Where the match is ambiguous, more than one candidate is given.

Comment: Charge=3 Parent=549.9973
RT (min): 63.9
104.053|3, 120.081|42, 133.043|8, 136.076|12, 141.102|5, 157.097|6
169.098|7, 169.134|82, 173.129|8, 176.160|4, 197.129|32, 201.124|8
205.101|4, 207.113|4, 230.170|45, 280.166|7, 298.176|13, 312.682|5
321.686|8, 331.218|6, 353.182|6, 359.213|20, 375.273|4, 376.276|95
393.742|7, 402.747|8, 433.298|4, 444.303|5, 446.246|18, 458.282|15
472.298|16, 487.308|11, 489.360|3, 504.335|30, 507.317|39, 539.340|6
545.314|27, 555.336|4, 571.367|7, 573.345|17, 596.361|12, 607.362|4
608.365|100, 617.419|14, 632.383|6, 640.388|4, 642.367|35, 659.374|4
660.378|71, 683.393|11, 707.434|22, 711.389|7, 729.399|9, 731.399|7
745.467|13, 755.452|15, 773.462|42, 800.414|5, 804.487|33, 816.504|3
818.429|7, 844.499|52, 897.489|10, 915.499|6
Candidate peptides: {"(tmt)-EITSLAPVTMK(tmt)": "99%"}
Calculated mass: 1646.9683 Da
Error: +1.1 ppm
Explained intensity: 72%
Bonds covered: 10 of 10
Species: Oreochromis niloticus
Observed mass: 1646.970 Da
Labelled peaks: immonium M (104.053); int(AP-CO) (141.102); int(AP) (169.098); int(PV-CO) (169.134); int(SL-CO) (173.129); int(PV) (197.129); int(SL) (201.124); cleaved tag (230.170); int(PVT-H2O) (280.166); int(PVT) (298.176); a1 (331.218); b1 (359.213); y1 (376.276); y5-H2O^2+ (393.742); y5^2+ (402.747); a2 (444.303); b2 (472.298); y2 (507.317); b3-H2O (555.336); b3 (573.345); y3 (608.365); a4 (632.383); b4-H2O (642.367); b4 (660.378); y4 (707.434); a5 (745.467); b5-H2O (755.452); b5 (773.462); y5 (804.487); a6 (816.504); b6 (844.499)

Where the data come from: The analysed material came from Oreochromis niloticus niloticus. Peptides were generated by digestion with trypsin. The measurements used Q Exactive as the mass spectrometer and HCD for fragmentation.